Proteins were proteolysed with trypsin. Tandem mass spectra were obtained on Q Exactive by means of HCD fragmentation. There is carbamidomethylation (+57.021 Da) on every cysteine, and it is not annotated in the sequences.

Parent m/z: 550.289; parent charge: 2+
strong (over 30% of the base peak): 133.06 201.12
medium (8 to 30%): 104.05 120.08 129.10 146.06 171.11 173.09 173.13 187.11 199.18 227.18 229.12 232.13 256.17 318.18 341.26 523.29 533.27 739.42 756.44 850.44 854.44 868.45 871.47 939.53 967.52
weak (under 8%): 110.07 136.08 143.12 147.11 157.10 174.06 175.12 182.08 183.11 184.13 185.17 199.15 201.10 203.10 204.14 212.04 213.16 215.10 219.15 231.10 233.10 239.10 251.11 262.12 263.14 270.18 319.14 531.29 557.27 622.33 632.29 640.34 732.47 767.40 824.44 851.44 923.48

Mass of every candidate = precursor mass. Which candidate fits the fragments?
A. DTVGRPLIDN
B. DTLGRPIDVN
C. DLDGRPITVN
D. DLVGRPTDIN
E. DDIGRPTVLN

The peptide is DLDGRPITVN (C). Matched fragment ions of the b and y series: 3 for A, 5 for B, 9 for C, 6 for D and 5 for E.

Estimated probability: 99%
Peak annotations:
mz,ion
133.06,y(1)
201.12,a(2)
215.10,y(2)-NH3
229.12,b(2)
232.13,y(2)
557.27,b(5)
739.42,y(7)-NH3
756.44,y(7)
767.40,b(7)
850.44,b(8)-H2O
851.44,b(8)-NH3
854.44,y(8)-NH3
868.45,b(8)
871.47,y(8)
939.53,a(9)
967.52,b(9)